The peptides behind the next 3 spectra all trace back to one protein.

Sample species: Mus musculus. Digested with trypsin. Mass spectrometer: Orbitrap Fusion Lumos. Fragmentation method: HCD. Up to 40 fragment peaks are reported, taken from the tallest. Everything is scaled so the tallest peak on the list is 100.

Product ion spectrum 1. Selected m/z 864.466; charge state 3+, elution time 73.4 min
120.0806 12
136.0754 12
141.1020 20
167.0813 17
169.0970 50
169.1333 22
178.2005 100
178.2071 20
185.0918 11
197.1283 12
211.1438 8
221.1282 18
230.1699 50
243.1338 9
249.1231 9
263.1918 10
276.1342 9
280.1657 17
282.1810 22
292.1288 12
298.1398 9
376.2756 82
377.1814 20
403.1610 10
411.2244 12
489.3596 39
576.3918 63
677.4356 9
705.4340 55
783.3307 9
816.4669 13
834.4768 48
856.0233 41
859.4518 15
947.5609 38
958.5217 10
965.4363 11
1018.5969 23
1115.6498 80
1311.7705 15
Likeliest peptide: TFQYQDSLPSLPVPALEESLK[+229.1629] (very high)
Peaks accounted for: 376.2756 = y_1 | 489.3596 = y_2 | 576.3918 = y_3 | 705.4340 = y_4 | 834.4768 = y_5 | 947.5609 = y_6 | 1018.5969 = y_7 | 1115.6498 = y_8 | 1311.7705 = y_10 | 249.1231 = b_2 | 377.1814 = b_3 | 783.3307 = b_6 | 816.4669 = y_5-H2O | 965.4363 = b_8-H2O | 221.1282 = a_2 | 141.1020 = PA-CO internal | 167.0813 = PS-H2O internal | 169.0970 = PA internal | 169.1333 = PV-CO internal | 185.0918 = PS internal | 197.1283 = PV internal | 211.1438 = LP internal | 243.1338 = LE internal | 276.1342 = FQ internal | 282.1810 = PAL internal | 292.1288 = QY internal | 411.2244 = PALE internal | 120.0806 = imm. F | 136.0754 = imm. Y | 230.1699 = intact tag

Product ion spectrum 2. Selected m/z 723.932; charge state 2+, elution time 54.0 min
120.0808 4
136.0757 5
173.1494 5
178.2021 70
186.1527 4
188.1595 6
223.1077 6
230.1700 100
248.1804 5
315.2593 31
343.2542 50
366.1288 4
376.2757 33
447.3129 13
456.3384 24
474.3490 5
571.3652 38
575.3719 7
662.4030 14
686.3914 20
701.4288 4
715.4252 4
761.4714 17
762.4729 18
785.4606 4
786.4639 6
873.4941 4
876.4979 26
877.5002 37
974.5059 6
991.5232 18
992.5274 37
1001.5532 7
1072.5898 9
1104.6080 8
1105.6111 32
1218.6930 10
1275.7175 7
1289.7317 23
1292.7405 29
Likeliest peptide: [+229.1629]-ILN[+0.9840]DVSQAK[+229.1629] (very high)
Peaks accounted for: 376.2757 = y_1 | 447.3129 = y_2 | 575.3719 = y_3 | 662.4030 = y_4 | 761.4714 = y_5 | 876.4979 = y_6 | 991.5232 = y_7 | 1104.6080 = y_8 | 343.2542 = b_1 | 456.3384 = b_2 | 571.3652 = b_3 | 686.3914 = b_4 | 785.4606 = b_5 | 974.5059 = y_7-NH3 | 315.2593 = a_1 | 715.4252 = prec-NH3++ | 230.1700 = intact tag

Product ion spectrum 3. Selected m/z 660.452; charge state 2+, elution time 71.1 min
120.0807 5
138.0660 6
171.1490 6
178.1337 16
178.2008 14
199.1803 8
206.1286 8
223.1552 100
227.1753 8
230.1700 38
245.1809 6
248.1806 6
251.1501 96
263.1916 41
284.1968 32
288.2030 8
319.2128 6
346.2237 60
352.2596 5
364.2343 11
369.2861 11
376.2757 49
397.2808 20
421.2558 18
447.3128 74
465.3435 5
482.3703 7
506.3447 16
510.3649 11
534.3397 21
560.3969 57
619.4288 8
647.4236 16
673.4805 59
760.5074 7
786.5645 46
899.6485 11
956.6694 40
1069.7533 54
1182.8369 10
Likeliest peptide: HLLGLLLIAK[+229.1629] (very high)
Peaks accounted for: 376.2757 = y_1 | 447.3128 = y_2 | 560.3969 = y_3 | 673.4805 = y_4 | 786.5645 = y_5 | 899.6485 = y_6 | 956.6694 = y_7 | 1069.7533 = y_8 | 1182.8369 = y_9 | 251.1501 = b_2 | 364.2343 = b_3 | 421.2558 = b_4 | 534.3397 = b_5 | 647.4236 = b_6 | 760.5074 = b_7 | 346.2237 = b_3-H2O | 223.1552 = a_2 | 506.3447 = a_5 | 619.4288 = a_6 | 199.1803 = LL-CO internal | 227.1753 = LL internal | 284.1968 = LLG internal | 397.2808 = LLGL internal | 230.1700 = intact tag

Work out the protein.
Peroxisomal carnitine O-octanoyltransferase (Crot, Q9DC50).

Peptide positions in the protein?
TFQYQDSLPSLPVPALEESLK (13-33), ILNDVSQAK (376-384), HLLGLLLIAK (506-515).

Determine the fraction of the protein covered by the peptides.
They cover 40 of 612 residues (7%).